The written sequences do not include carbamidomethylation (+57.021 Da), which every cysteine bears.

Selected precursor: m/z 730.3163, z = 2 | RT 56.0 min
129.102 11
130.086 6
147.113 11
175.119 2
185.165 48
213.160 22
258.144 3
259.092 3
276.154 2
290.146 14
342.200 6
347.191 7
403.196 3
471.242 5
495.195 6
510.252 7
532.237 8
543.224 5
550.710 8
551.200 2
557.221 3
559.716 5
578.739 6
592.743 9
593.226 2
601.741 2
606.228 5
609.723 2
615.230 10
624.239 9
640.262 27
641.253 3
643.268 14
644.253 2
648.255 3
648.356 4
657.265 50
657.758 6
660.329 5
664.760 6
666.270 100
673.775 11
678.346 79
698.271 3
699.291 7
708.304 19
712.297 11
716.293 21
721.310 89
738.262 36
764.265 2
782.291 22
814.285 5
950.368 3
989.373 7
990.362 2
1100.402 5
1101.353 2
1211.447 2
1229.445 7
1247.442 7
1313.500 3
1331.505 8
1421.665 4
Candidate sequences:
* LVEEGTDPAYAEK + a calcium ion in place of two protons (+37.947 Da) (site open) (confidence 90%)
Species: Escherichia coli
Matched peaks: 129.102 (y1-H2O); 130.086 (y1-NH3); 147.113 (y1); 185.165 (a2); 213.160 (b2); 258.144 (y2-H2O); 259.092 (int(EE)); 276.154 (y2); 342.200 (b3); 347.191 (y3); 403.196 (int(PAYA)); 471.242 (b4); 495.195 (y9²⁺); 510.252 (y4); 532.237 (int(PAYAE)); 550.710 (y10-H2O²⁺); 551.200 (y10-NH3²⁺); 559.716 (y10²⁺); 615.230 (y11-H2O²⁺); 624.239 (y11²⁺); 660.329 (y6-H2O); 664.760 (y12-H2O²⁺); 673.775 (y12²⁺); 678.346 (y6); 721.310 (precursor-H2O²⁺); 764.265 (b7-H2O); 782.291 (b7); 814.285 (y7-NH3); 950.368 (b9); 989.373 (y9); 1100.402 (y10-H2O); 1229.445 (y11-H2O); 1313.500 (b12)

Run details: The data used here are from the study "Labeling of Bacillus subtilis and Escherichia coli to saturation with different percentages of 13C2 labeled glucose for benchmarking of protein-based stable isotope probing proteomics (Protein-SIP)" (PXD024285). Organisms in this study: Escherichia coli and Bacillus subtilis subsp. subtilis 6051-HGW. Proteolysis was carried out with trypsin. For these measurements the instrument was Q Exactive Plus and fragmentation was done by HCD.